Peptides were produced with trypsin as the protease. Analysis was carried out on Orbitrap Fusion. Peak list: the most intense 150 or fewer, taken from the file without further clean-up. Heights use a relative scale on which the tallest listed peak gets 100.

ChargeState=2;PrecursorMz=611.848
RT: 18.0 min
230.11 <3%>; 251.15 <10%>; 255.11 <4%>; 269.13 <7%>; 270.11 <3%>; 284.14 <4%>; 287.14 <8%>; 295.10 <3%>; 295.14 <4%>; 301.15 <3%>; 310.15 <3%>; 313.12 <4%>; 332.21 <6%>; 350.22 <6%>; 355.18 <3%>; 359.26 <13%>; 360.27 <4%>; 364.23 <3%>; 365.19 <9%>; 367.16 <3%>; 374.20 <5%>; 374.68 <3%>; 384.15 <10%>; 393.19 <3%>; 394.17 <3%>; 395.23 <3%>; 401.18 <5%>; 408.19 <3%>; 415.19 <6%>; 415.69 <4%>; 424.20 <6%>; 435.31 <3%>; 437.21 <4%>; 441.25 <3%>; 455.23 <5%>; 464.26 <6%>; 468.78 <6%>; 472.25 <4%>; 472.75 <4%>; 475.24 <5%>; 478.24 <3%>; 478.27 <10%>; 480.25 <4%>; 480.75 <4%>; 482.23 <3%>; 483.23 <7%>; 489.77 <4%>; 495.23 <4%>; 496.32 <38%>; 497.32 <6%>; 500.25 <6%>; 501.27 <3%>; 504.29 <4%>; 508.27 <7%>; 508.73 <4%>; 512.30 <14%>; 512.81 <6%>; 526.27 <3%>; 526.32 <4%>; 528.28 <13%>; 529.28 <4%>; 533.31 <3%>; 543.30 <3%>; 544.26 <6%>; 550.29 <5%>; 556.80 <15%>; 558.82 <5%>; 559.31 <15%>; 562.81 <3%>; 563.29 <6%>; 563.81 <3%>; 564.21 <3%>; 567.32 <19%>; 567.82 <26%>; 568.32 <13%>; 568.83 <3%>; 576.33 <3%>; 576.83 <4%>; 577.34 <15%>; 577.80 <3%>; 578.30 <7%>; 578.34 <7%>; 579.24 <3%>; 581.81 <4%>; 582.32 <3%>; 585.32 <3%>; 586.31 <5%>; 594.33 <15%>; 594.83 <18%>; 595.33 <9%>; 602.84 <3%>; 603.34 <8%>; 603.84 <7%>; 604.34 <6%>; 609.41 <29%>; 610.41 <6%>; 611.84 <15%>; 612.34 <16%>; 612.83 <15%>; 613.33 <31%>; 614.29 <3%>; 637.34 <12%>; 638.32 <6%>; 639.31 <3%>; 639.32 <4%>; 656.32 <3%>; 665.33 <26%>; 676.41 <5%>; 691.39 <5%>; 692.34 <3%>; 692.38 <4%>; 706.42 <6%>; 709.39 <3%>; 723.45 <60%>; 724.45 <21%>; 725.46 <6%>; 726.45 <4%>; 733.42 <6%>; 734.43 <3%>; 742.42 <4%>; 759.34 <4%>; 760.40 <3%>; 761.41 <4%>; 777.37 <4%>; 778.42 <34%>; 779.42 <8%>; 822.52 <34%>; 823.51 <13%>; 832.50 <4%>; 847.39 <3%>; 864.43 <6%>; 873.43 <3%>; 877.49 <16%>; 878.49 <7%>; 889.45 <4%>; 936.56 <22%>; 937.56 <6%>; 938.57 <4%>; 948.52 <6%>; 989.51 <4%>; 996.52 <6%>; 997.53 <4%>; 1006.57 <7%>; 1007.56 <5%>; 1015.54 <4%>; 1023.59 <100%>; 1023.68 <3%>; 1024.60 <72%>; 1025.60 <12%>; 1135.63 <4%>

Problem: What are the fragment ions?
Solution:
359.26 y3
496.32 y4
609.41 y5
723.45 y6
822.52 y7
936.56 y8
468.78 y8++
1023.59 y9
512.30 y9++
576.33 y10++
287.14 b3
500.25 b5
614.29 b6
864.43 b8
706.42 y6-NH3
1006.57 y9-NH3
567.32 y10-H2O++
567.82 y10-NH3++
269.13 b3-H2O
384.15 b4-NH3
482.23 b5-H2O
424.20 b8-NH3++
480.25 b9-H2O++
472.25 a5
602.84 precursor-H2O++
603.34 precursor-NH3++
251.15 int(IH)
301.15 int(SNV)
350.22 int(HLV)
365.19 int(NIH)
415.19 int(SNVN)
464.26 int(VNIH)
478.27 int(NIHL)
360.27 y3 13C
480.75 b9-H2O++ 13C
497.32 y4 13C
568.32 y10-NH3++ 13C
568.83 y10-NH3++ 13C2
603.84 precursor-NH3++ 13C
604.34 precursor-NH3++ 13C2
610.41 y5 13C
724.45 y6 13C
823.51 y7 13C
937.56 y8 13C
938.57 y8 13C2
1024.60 y9 13C
1025.60 y9 13C2

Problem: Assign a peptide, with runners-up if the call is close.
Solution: AQSNVNIHLVK
How sure: 0.99